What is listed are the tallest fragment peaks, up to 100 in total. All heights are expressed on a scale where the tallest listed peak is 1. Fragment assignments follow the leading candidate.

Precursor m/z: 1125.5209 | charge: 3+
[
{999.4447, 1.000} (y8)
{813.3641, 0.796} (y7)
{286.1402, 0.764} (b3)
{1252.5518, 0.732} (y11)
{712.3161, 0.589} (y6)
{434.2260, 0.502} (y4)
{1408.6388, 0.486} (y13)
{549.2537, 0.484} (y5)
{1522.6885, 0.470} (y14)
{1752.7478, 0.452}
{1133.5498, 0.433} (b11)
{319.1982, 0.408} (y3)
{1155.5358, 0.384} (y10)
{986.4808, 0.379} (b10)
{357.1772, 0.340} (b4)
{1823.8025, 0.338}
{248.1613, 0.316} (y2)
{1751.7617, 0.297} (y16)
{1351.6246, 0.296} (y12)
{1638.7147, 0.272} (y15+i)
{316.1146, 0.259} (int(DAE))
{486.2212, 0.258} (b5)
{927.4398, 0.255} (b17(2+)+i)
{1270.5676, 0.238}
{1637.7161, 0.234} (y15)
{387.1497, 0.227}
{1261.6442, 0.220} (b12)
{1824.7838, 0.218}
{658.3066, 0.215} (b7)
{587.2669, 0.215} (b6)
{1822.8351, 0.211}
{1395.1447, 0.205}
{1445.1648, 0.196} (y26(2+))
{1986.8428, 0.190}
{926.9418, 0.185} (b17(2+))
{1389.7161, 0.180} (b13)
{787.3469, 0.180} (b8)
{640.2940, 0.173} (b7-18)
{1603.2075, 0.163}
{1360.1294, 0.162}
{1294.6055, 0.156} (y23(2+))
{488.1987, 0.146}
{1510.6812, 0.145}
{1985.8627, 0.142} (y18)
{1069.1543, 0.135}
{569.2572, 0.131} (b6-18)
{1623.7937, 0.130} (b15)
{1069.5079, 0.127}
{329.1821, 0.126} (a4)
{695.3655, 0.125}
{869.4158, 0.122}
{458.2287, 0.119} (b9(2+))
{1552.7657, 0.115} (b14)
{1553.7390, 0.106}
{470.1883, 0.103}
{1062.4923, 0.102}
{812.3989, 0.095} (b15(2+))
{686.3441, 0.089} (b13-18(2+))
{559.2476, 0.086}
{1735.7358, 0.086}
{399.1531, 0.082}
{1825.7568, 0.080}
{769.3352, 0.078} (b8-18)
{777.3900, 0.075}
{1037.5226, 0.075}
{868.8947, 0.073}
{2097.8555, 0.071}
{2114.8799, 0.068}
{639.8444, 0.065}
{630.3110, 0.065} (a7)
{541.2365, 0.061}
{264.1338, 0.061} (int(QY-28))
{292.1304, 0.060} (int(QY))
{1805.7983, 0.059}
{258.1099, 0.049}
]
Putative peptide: AVDAETAEKAFKQYANDNGVD(-h2o)GVWTYDDATK - 0.90
Mods: dehydration on D21; Chemical formula: C148H216N38O53; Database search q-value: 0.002; Taxon: Streptococcus sp.; Precursor neutral mass: 3373.541 Da; Residues whose order the peaks leave open: A1-D3, G22-V23, T30-K31

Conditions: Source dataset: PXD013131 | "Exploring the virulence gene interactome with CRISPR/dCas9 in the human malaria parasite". The sample was sourced from Plasmodium falciparum 3D7. Digestion was done with trypsin. The measurements used Q Exactive HF-X as the mass spectrometer and HCD for fragmentation.